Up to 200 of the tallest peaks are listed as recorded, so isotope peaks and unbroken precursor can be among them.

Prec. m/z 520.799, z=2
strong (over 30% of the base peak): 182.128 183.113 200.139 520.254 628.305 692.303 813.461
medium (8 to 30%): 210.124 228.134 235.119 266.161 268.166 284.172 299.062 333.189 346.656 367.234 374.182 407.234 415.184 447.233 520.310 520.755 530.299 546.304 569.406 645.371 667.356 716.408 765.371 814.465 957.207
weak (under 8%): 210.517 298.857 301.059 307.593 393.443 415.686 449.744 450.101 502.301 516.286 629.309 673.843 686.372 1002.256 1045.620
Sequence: QVPAVVYHK
Estimated confidence: 0.99
Mods: none; Share of listed intensity explained: 46%; Bond coverage: 6 of 8; From protein: Large ribosomal subunit protein bL25 (rplY, Q8KCQ1); Taxon: Chlorobaculum tepidum; Observed mass: 1039.583 Da
Fragment annotation:
284.172  y2
447.233  y3
546.304  y4
645.371  y5
716.408  y6
813.461  y7
407.234  y7^2
228.134  b2
266.161  y2-H2O
210.124  b2-H2O
200.139  a2
268.166  internal VPA
367.234  internal VPAV
530.299  internal PAVVY
667.356  internal PAVVYH
814.465  y7 13C

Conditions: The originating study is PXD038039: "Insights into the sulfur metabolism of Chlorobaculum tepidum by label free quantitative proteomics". Taxonomy: Chlorobaculum tepidum TLS. Digestion enzyme: trypsin. Dissociation method: HCD.